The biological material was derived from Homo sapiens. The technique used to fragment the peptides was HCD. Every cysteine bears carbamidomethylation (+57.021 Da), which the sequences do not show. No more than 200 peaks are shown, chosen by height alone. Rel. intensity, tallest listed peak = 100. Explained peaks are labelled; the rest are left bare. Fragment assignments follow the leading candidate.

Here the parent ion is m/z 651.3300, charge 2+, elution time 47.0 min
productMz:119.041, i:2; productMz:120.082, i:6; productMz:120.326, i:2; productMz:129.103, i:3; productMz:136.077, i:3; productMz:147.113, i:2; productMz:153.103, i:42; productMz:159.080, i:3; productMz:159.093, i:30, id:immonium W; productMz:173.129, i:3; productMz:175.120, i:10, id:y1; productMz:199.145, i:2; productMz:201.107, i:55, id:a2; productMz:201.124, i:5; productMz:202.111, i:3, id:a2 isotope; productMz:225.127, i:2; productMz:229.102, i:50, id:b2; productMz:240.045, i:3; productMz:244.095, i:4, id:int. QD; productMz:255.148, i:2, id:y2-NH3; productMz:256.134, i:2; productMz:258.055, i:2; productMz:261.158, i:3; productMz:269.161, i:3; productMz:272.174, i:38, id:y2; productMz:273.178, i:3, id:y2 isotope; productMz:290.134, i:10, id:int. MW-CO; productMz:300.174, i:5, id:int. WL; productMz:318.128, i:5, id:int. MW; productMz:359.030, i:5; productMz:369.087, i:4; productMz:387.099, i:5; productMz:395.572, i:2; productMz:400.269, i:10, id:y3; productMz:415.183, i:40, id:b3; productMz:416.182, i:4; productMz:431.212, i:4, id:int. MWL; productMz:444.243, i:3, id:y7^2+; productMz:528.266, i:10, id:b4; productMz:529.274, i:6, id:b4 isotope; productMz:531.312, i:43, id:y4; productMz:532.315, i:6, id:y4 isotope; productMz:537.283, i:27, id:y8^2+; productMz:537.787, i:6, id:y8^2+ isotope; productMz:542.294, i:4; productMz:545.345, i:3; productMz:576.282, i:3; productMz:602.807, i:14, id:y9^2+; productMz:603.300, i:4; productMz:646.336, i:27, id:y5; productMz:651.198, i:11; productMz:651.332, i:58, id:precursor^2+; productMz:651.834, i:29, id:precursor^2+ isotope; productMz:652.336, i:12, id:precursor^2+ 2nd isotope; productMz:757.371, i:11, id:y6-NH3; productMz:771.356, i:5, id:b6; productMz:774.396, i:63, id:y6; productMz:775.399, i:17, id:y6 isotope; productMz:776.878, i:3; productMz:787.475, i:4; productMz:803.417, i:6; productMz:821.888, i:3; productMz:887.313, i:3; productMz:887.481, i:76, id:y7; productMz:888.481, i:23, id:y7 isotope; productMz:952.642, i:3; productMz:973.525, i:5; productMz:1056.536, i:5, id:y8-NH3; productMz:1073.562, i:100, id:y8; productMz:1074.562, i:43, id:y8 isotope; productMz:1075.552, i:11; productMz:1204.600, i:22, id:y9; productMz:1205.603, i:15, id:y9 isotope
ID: PMWLQDMKPR [firm, 99%]
Modified residues: none
Chemical formula: C58H92N16O14S2
Calculated monoisotopic mass: 1300.6420 Da
Intensity explained: 84%
From protein: V-set and transmembrane domain-containing protein 2A (VSTM2A, Q8TAG5)
Protein positions: 164-173
Organism: Homo sapiens